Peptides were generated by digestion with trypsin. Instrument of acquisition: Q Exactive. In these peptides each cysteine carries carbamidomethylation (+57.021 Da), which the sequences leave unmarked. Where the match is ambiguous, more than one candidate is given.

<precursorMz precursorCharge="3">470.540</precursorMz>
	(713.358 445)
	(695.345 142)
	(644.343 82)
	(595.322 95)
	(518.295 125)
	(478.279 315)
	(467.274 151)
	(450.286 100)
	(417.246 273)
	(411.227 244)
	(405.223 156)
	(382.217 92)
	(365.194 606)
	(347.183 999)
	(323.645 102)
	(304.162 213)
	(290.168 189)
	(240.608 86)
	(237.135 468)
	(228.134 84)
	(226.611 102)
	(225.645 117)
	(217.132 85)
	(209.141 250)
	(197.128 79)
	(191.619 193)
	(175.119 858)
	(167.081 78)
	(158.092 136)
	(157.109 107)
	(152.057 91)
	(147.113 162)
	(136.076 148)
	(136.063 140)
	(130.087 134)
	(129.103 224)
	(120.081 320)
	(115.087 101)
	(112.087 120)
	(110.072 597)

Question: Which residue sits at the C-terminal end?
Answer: Arginine [R].

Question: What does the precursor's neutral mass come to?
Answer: The calculation (m/z − 1.00728) × 3 returns 1408.598 Da.

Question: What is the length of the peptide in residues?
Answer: 11 residues.

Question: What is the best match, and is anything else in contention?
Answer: {"RRS[Phospho]PS[Phospho]ASSFVR": "95%"}

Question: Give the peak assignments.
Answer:
175.119  y1
595.322  y5
157.109  b2²⁺
240.608  b3²⁺
158.092  y1-NH3
191.619  b3-H3PO4²⁺
323.645  b5-H3PO4²⁺
112.087  imm R-NH3
120.081  imm F

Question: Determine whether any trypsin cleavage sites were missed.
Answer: 2 (after R1 and R2).